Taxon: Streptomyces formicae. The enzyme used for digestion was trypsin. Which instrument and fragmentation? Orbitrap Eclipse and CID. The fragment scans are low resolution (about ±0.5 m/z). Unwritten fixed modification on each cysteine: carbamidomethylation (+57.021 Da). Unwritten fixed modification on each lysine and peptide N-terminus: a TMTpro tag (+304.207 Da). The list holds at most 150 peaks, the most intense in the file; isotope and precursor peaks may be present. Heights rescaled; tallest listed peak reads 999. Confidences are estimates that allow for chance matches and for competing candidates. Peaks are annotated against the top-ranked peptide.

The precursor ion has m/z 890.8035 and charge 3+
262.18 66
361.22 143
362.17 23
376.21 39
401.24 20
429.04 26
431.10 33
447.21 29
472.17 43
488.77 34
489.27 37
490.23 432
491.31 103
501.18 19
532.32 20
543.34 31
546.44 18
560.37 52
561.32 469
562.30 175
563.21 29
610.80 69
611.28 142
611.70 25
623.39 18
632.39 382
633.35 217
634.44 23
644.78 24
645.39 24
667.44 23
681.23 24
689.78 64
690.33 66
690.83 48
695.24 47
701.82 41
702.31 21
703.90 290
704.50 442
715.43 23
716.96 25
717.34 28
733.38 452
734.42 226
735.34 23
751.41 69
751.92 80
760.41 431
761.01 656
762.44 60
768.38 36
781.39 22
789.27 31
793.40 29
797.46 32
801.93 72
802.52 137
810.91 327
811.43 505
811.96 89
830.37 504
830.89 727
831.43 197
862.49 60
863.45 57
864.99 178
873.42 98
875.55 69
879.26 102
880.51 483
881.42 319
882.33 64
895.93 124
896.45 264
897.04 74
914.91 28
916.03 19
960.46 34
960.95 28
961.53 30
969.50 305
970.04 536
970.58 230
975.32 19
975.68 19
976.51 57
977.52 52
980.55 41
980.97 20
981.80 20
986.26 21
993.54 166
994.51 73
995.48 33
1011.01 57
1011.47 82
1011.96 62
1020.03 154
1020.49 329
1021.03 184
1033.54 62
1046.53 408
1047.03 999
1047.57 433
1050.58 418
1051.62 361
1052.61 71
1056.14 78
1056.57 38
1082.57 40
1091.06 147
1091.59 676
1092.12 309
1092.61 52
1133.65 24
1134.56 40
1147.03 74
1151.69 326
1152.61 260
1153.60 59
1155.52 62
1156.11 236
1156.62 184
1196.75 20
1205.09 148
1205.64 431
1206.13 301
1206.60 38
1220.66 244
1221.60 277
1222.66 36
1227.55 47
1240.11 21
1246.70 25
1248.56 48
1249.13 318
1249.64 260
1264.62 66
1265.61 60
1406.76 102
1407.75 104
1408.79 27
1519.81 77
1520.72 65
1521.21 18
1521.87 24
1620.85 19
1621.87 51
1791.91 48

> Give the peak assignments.
262.18 is y2, 361.22 is y3, 362.17 is y3 iso1, 376.21 is b1, 447.21 is b2, 490.23 is y4, 491.31 is y4 iso1, 532.32 is a3, 560.37 is b3, 561.32 is y5, 562.30 is y5 iso1, 632.39 is y6, 703.90 is b10++, 715.43 is y7-H2O, 733.38 is y7, 734.42 is y7 iso1, 760.41 is b11++, 762.44 is b5, 810.91 is b12++, 830.37 is b13-H2O++, 862.49 is y8-H2O, 875.55 is b6, 880.51 is y8, 881.42 is y8 iso1, 896.45 is b14++, 969.50 is b15++, 993.54 is y9, 994.51 is y9 iso1, 1020.49 is b16++, 1033.54 is y10-NH3, 1046.53 is b17-H2O++, 1050.58 is y10, 1091.06 is b18++, 1091.59 is b8, 1133.65 is y11-H2O, 1151.69 is y11, 1152.61 is y11 iso1, 1205.09 is b20++, 1220.66 is b9, 1246.70 is y12-H2O, 1249.13 is b21++, 1264.62 is y12, 1265.61 is y12 iso1, 1406.76 is b10, 1407.75 is b10 iso1, 1519.81 is b11, 1520.72 is b11 iso1, 1620.85 is b12

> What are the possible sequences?
AALSDLTDEWLTGLFTAAEVSR, probability 0.99

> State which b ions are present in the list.
b1, b2, b3, b5, b6, b8, b9, b10, b11, b12, b14, b15, b16, b18, b20 and b21.